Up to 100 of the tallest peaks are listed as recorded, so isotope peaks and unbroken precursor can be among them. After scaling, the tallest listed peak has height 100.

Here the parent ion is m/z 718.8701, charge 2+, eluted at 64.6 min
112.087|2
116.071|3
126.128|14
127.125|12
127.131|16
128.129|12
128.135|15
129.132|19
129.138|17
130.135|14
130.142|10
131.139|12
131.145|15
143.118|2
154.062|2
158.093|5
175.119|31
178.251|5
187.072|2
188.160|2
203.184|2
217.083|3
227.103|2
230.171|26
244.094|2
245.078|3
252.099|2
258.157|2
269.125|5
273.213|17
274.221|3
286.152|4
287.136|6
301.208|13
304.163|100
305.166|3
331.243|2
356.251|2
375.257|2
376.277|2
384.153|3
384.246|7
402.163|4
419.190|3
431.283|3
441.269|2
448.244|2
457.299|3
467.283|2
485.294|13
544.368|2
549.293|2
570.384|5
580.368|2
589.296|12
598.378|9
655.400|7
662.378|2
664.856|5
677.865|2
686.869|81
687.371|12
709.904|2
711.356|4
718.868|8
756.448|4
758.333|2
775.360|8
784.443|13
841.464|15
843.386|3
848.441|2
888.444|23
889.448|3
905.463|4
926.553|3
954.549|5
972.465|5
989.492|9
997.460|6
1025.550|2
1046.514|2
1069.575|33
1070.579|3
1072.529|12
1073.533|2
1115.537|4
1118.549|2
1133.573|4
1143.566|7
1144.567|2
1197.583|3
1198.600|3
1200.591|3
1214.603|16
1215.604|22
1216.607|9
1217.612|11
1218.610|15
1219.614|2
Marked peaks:
- R-NH3 immonium, 112.087
- reporter, 126.128
- reporter, 127.125
- reporter, 127.131
- reporter, 128.129
- reporter, 128.135
- reporter, 129.132
- reporter, 129.138
- reporter, 130.135
- reporter, 130.142
- reporter, 131.139
- reporter, 131.145
- y1-NH3, 158.093
- y1, 175.119
- cleaved tag, 230.171
- int(GEG), 244.094
- a1, 273.213
- y2-H2O, 286.152
- y2-NH3, 287.136
- b1, 301.208
- y2, 304.163
- y2 iso1, 305.166
- b2-CH4SO, 384.246
- y3-NH3, 402.163
- y3, 419.190
- b2, 448.244
- b3-CH4SO, 485.294
- b3, 549.293
- y5, 589.296
- b4-CH4SO, 598.378
- b5-CH4SO, 655.400
- b4, 662.378
- precursor-CH4SO^2, 686.869
- precursor-CH4SO^2 iso1, 687.371
- precursor^2, 718.868
- y7-NH3, 758.333
- y7, 775.360
- b6-CH4SO, 784.443
- b7-CH4SO, 841.464
- b6, 848.441
- y8, 888.444
- y8 iso1, 889.448
- b7, 905.463
- b8-CH4SO, 954.549
- y9-NH3, 972.465
- y9, 989.492
- b9-CH4SO, 1069.575
- b9-CH4SO iso1, 1070.579
- y10-CH4SO, 1072.529
- y10-CH4SO iso1, 1073.533
- b9, 1133.573
Leading candidate: [+229.1629]-AM[+15.9949]TIGEGIDER
Confidence in the match: 0.99
Error: +5.3 ppm; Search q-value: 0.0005; Organism: Desulfitobacterium hafniense; Termini: one end was not made by the enzyme; Order not fixed by the main ion series: G5-E6

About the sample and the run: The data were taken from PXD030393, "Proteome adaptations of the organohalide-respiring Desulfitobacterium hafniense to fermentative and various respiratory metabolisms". The sample is from Desulfitobacterium hafniense DCB-2. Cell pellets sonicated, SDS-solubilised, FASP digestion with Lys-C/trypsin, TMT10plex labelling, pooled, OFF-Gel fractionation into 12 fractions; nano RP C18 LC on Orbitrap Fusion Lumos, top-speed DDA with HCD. Sample conditions: strain: DCB-2; material: cells; extract: OFF-Gel peptide fraction; fraction: 01. The digest was prepared with trypsin. These are HCD spectra acquired on Orbitrap Fusion Lumos.